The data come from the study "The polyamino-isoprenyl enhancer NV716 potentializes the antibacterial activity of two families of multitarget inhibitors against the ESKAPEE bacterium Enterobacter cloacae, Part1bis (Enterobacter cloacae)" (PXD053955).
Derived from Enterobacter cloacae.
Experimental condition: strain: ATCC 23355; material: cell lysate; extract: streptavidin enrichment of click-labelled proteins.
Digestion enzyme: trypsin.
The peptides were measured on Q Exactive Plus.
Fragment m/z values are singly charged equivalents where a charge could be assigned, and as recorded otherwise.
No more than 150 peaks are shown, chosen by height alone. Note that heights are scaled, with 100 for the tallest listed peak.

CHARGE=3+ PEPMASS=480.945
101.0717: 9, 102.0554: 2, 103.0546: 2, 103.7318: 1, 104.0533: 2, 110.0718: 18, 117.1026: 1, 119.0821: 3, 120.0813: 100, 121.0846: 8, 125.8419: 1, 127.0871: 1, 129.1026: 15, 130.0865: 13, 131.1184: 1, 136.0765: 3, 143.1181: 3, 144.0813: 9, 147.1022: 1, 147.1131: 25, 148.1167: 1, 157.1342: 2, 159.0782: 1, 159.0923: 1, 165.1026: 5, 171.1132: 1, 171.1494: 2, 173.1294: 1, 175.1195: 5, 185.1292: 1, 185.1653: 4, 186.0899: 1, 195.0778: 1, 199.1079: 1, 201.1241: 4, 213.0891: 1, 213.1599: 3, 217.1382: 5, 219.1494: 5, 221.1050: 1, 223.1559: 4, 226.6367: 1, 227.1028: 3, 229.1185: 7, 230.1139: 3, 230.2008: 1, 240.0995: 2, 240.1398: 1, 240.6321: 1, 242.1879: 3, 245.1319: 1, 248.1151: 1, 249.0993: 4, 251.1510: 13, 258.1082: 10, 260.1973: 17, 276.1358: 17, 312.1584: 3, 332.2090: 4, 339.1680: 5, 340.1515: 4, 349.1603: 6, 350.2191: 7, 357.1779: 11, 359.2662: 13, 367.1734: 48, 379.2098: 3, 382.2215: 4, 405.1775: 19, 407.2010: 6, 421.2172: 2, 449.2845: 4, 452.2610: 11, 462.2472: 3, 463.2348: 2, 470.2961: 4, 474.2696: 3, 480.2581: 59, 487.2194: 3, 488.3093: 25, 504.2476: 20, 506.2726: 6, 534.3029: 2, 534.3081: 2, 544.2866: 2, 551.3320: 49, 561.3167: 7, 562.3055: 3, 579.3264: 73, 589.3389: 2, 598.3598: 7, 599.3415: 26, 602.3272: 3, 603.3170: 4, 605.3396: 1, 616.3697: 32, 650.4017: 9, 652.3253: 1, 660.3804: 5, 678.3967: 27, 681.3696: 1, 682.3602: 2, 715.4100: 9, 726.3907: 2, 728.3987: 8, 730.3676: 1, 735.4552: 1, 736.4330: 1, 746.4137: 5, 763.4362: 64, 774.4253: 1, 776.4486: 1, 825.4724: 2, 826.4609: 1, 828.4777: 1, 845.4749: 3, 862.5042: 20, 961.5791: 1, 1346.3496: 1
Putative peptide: TQHLVVFQEVIK
Probability correct: 0.99
Formula: C67H109N17O18 | Explained intensity: 78% | Backbone bonds with an ion: 10 of 11
Ions assigned: 147.1131 y1, 260.1973 y2, 359.2662 y3, 488.3093 y4, 616.3697 y5, 763.4362 y6, 382.2215 y6^2+, 862.5042 y7, 961.5791 y8, 230.1139 b2, 367.1734 b3, 240.6321 b4^2+, 579.3264 b5, 678.3967 b6, 129.1026 y1-H2O, 130.0865 y1-NH3, 242.1879 y2-H2O, 470.2961 y4-H2O, 598.3598 y5-H2O, 599.3415 y5-NH3, 746.4137 y6-NH3, 845.4749 y7-NH3, 213.0891 b2-NH3, 349.1603 b3-H2O, 462.2472 b4-H2O, 463.2348 b4-NH3, 561.3167 b5-H2O, 562.3055 b5-NH3, 660.3804 b6-H2O, 551.3320 a5, 650.4017 a6, 185.1653 int(LV-CO), 201.1241 int(EV-CO), 213.1599 int(LV), 223.1559 int(HL-CO), 229.1185 int(EV), 240.0995 int(QE-H2O), 251.1510 int(HL), 258.1082 int(QE), 276.1358 int(FQ), 339.1680 int(QEV-H2O), 350.2191 int(HLV), 357.1779 int(QEV), 379.2098 int(QHL), 405.1775 int(FQE), 474.2696 int(VVFQ), 504.2476 int(VFQE), 101.0717 imm Q, 102.0554 imm E, 110.0718 imm H, 120.0813 imm F, 121.0846 imm F isotope, 148.1167 y1 isotope